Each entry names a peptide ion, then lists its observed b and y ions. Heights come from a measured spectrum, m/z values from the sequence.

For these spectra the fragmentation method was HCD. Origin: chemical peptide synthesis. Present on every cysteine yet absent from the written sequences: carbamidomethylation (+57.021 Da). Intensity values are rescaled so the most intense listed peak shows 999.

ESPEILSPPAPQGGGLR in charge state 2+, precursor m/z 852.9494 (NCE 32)
175.119	10	y(1)
217.082	11	b(2)
288.203	2	y(2)
314.135	43	b(3)
345.224	2	y(3)
402.246	7	y(4)
426.738	11	y(9)(2+)
443.177	82	b(4)
459.267	12	y(5)
475.264	150	y(10)(2+)
556.261	70	b(5)
669.345	43	b(6)
684.379	98	y(7)
744.912	4	y(15)(2+)
755.416	19	y(8)
756.377	28	b(7)
852.469	130	y(9)
949.521	999	y(10)
1036.553	483	y(11)
1149.637	279	y(12)
1262.722	53	y(13)
1391.764	8	y(14)
1488.817	8	y(15)

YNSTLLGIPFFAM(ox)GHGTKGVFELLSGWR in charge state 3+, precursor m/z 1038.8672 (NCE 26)
175.119	140	y(1)
278.114	103	b(2)
365.146	26	b(3)
505.252	30	y(4)
579.277	67	b(5)
692.361	57	b(6)
749.383	55	b(7)
862.467	47	b(8)
931.473	55	y(17)(2+)
1007.531	76	y(8)
1127.067	999	y(20)(2+)
1128.070	301	b(21)(2+)
1183.609	121	y(21)(2+)
1212.120	490	y(22)(2+)
1268.662	258	y(23)(2+)
1325.204	85	y(24)(2+)
1375.728	59	y(25)(2+)

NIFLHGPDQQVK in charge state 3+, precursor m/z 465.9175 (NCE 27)
147.113	81	y(1)
228.134	113	b(2)
246.181	46	y(2)
357.693	35	y(6)(2+)
374.240	26	y(3)
375.203	12	b(3)
386.203	55	y(7)(2+)
390.214	61	b(7)(2+)
454.733	804	y(8)(2+)
502.298	78	y(4)
511.275	340	y(9)(2+)
584.809	999	y(10)(2+)
617.325	41	y(5)
641.351	90	y(11)(2+)
714.378	107	y(6)
771.400	374	y(7)
908.458	85	y(8)
1022.505	34	b(9)

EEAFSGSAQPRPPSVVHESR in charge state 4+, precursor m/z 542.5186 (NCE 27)
175.119	21	y(1)
259.092	157	b(2)
262.151	38	y(2)
264.630	39	y(4)(2+)
314.164	31	y(5)(2+)
330.130	75	b(3)
391.194	26	y(3)
420.898	31	y(11)(3+)
455.741	45	y(8)(2+)
463.585	33	y(12)(3+)
487.264	100	y(13)(3+)
504.267	39	y(9)(2+)
516.274	169	y(14)(3+)
528.253	81	y(4)
535.281	619	y(15)(3+)
564.292	999	y(16)(3+)
613.315	175	y(17)(3+)
630.844	853	y(11)(2+)
636.994	36	y(18)(3+)
664.985	32	b(19)(3+)
694.873	171	y(12)(2+)
730.392	150	y(13)(2+)
773.908	123	y(14)(2+)
802.419	222	y(15)(2+)
845.935	330	y(16)(2+)

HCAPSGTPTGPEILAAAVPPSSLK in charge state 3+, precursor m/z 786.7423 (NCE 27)
147.113	19	y(1)
298.097	27	b(2)
369.134	42	b(3)
531.314	29	y(5)
596.756	159	b(12)(2+)
610.240	19	b(6)
628.366	999	y(6)
653.298	353	b(13)(2+)
709.840	283	b(14)(2+)
711.288	257	b(7)
727.435	321	y(7)
745.359	347	b(15)(2+)
780.877	305	b(16)(2+)
798.472	271	y(8)
816.396	130	b(17)(2+)
865.930	23	b(18)(2+)
869.509	333	y(9)
909.388	63	b(9)
940.546	325	y(10)
966.410	95	b(10)
1053.630	99	y(11)
1192.505	147	b(12)
1305.589	71	b(13)